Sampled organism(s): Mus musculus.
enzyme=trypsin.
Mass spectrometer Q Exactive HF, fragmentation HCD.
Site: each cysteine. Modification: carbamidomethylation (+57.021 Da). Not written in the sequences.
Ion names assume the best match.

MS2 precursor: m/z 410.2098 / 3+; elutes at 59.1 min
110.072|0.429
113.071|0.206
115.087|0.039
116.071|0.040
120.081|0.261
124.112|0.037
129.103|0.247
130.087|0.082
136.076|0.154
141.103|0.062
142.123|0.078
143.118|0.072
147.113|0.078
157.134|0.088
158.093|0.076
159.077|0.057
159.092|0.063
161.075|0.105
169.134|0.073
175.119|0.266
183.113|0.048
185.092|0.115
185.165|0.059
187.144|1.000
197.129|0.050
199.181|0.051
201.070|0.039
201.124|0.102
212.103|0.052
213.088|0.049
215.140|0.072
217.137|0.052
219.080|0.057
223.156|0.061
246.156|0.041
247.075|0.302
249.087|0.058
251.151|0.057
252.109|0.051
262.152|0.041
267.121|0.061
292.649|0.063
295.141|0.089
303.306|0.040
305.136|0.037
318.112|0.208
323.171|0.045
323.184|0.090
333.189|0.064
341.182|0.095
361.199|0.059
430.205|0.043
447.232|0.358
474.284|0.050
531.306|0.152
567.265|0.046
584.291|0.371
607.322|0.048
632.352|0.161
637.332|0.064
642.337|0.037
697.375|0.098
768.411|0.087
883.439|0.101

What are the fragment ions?
175.119 y(1)
262.152 y(2)
333.189 y(3)
447.232 y(4)
584.291 y(5)
292.649 y(5)^2+
697.375 y(6)
768.411 y(7)
883.439 y(8)
215.140 b(2)
158.093 y(1)-NH3
430.205 y(4)-NH3
567.265 y(5)-NH3
197.129 b(2)-H2O
187.144 a(2)
159.077 int(AS)
219.080 int(MD-CO)
223.156 int(LH-CO)
247.075 int(MD)
251.151 int(LH)
252.109 int(HN)
318.112 int(MDA)
110.072 H immonium

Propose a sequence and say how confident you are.
TIMDALHNASR
Confidence in the match: 99%

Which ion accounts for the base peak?
For m/z 187.144, the assignment is a(2): the first 2 residues (TI), charge 1+, minus CO.

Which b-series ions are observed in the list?
b2.

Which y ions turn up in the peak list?
y1, y2, y3, y4, y5, y6, y7 and y8.

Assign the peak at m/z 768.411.
The peak at m/z 768.411 is y(7): the last 7 residues (ALHNASR), charge 1+.